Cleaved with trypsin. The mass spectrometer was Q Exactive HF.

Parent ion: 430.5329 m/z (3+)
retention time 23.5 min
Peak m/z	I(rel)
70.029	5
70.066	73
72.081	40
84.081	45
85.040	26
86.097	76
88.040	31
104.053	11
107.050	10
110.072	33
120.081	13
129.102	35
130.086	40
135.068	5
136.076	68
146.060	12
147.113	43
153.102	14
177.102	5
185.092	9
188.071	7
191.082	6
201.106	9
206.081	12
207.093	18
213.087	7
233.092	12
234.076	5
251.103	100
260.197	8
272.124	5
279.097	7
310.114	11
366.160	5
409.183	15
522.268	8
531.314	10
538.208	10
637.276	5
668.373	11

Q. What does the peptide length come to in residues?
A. Number of residues: 11.

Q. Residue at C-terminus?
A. That is lysine (K).

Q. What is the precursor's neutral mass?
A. The neutral mass is 1288.577 Da, from (m/z − 1.00728) × 3.

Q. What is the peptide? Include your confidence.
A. DYDPMHGDVIK [0.99]

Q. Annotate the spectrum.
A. 147.113 [y1]; 260.197 [y2]; 531.314 [y5]; 668.373 [y6]; 279.097 [b2]; 129.102 [y1-H2O]; 130.086 [y1-NH3]; 88.040 [a1]; 251.103 [a2]; 185.092 [int DP-CO]; 213.087 [int DP]; 272.124 [int GDV]; 310.114 [int HGD]; 366.160 [int PMH]; 409.183 [int HGDV]; 538.208 [int PMHGD]; 637.276 [int PMHGDV]; 70.066 [imm P]; 72.081 [imm V]; 84.081 [imm K-NH3]; 86.097 [imm L/I]; 104.053 [imm M]; 110.072 [imm H]; 136.076 [imm Y]

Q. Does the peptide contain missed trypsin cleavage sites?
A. Count: 0.

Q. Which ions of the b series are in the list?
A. b2.

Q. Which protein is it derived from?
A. Tyrosine-protein kinase Lyn (Lyn, P25911), residues 171 to 181.

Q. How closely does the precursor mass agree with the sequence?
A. The calculated m/z equals 430.5325; accordingly, the error equals +0.8 ppm.